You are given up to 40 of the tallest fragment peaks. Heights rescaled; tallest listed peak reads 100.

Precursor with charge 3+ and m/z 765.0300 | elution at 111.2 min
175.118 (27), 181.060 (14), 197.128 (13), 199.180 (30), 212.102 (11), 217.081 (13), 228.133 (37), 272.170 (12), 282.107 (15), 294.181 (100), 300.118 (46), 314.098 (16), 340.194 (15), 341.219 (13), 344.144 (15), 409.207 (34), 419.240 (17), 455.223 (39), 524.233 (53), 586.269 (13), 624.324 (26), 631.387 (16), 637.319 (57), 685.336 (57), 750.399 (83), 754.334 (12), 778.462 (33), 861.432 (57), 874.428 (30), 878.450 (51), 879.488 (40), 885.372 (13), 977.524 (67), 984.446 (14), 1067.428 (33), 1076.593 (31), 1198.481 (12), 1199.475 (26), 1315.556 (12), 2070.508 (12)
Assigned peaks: 294.181 y_2; 409.207 y_3; 524.233 y_4; 637.319 y_5; 750.399 y_6; 878.450 y_7; 977.524 y_8; 1076.593 y_9; 217.081 b_2; 1315.556 b_12; 861.432 y_7-NH3; 314.098 b_3-H2O; 1067.428 b_10-H2O; 212.102 internal-PN; 228.133 internal-VQ; 282.107 internal-SDP-H2O; 300.118 internal-SDP; 340.194 internal-PNK; 341.219 internal-VQL; 344.144 internal-IDD; 455.223 internal-DPNK; 685.336 internal-PNKDMV
Best hit: ESDPSDPNKDMVVQLIDDFK at M+1
Probability: 90%
Modifications: none | Calculated monoisotopic mass: 2291.0627 Da | Intensity explained: 70% | Bond coverage: 9 of 19 | Source protein: SRSF protein kinase 2 (SRPK2, P78362) | Residues: 134-153 | Observed mass: 2292.068 Da (M+1 peak) | Order not fixed by the main ion series: E1-S2, D3-M11, F19-K20

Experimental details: Sampled organism(s): Homo sapiens. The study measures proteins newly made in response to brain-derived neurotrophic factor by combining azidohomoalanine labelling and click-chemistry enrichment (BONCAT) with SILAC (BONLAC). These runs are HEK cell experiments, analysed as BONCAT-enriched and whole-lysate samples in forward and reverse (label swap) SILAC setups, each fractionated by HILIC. Peptides were generated by digestion with trypsin. Fragmentation by HCD.